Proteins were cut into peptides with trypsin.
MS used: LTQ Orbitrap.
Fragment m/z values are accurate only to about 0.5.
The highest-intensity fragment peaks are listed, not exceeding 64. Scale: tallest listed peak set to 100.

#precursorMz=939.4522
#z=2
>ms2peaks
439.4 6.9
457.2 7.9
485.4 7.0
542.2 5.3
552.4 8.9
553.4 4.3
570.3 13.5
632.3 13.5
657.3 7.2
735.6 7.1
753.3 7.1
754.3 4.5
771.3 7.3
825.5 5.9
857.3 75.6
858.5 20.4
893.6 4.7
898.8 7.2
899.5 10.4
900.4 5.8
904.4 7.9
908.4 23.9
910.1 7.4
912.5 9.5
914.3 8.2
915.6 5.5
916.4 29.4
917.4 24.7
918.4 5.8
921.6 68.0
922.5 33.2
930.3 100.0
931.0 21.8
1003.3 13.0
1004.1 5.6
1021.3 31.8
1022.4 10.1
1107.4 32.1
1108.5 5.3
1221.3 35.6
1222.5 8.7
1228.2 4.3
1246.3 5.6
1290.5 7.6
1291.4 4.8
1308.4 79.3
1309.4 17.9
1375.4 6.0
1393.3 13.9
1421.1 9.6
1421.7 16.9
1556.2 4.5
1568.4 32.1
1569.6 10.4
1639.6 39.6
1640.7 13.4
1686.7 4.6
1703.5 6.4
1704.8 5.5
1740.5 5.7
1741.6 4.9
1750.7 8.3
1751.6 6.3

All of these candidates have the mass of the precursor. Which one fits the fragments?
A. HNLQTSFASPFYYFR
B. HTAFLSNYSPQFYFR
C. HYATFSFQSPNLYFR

Choice B, HTAFLSNYSPQFYFR. Matched b and y ions by option: 6 for A, 18 for B and 5 for C.

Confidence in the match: 99%
Fragment ions:
457.2	b4
542.2	a5
552.4	b5-H2O
553.4	b5-H2O isotope
570.3	b5
632.3	y4
657.3	b6
753.3	b7-H2O
771.3	b7
857.3	y6
916.4	b8-H2O
930.3	precursor-H2O++
1003.3	b9-H2O
1004.1	b9-H2O isotope
1021.3	b9
1022.4	b9 isotope
1107.4	y8
1108.5	y8 isotope
1221.3	y9
1222.5	y9 isotope
1246.3	b11
1290.5	y10-H2O
1308.4	y10
1309.4	y10 isotope
1375.4	b12-H2O
1393.3	b12
1421.7	y11
1568.4	y12
1569.6	y12 isotope
1639.6	y13
1640.7	y13 isotope
1686.7	b14-NH3
1703.5	b14
1740.5	y14
1741.6	y14 isotope